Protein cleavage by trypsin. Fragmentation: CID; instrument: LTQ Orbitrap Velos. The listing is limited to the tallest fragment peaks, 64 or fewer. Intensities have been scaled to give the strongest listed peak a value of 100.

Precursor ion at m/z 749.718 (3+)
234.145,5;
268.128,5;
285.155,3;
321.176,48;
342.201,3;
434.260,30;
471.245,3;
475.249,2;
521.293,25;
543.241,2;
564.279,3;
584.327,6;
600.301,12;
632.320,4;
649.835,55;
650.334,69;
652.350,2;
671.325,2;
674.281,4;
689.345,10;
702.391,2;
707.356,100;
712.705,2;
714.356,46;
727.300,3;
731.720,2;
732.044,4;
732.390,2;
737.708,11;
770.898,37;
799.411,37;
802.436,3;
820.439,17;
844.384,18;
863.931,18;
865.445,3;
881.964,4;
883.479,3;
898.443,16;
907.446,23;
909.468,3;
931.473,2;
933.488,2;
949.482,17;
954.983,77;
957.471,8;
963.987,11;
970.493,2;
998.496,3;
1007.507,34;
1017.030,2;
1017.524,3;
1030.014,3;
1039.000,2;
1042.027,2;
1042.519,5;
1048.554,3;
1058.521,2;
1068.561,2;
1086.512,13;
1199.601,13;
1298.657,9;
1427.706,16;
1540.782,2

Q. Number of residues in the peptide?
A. Residues: 22.

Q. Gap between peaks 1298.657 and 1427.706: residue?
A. Spacing 129.049 -> glutamate (E), residue mass 129.043.

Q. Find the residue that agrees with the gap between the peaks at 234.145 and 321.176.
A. A residue mass of 87.032, that of serine (S), matches the observed gap of 87.031.

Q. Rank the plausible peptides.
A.
1. IGDGAEMAVLELVELGESLSSK, confident

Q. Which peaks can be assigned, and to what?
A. y7 707.356, y6 650.334, y3 321.176, y4 434.260, y5 521.293, b9 844.384, y8 820.439, y9 949.482, b14 1427.706, b11 1086.512, b12 1199.601, y7-18 689.345, b13 1298.657, b10 957.471, y2 234.145, b3-18 268.128, b7 674.281, y6-18 632.320, y20-18(2+) 1030.014, y10 1048.554, int VLE 342.201, y8-18 802.436, int ELVE 471.245, b6 543.241, b15 1540.782, y21-18(2+) 1058.521, y13(2+) 702.391, y9(2+) 475.249, y9-18 931.473

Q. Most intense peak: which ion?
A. m/z 707.356 is labelled y7, which refers to the last 7 residues (GESLSSK), charge 1+.

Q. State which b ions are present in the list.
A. b6, b7, b9, b10, b11, b12, b13, b14 and b15.

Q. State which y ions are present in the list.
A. y2, y3, y4, y5, y6, y7, y8, y9, y10 and y13.

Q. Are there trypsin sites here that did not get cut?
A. No missed sites.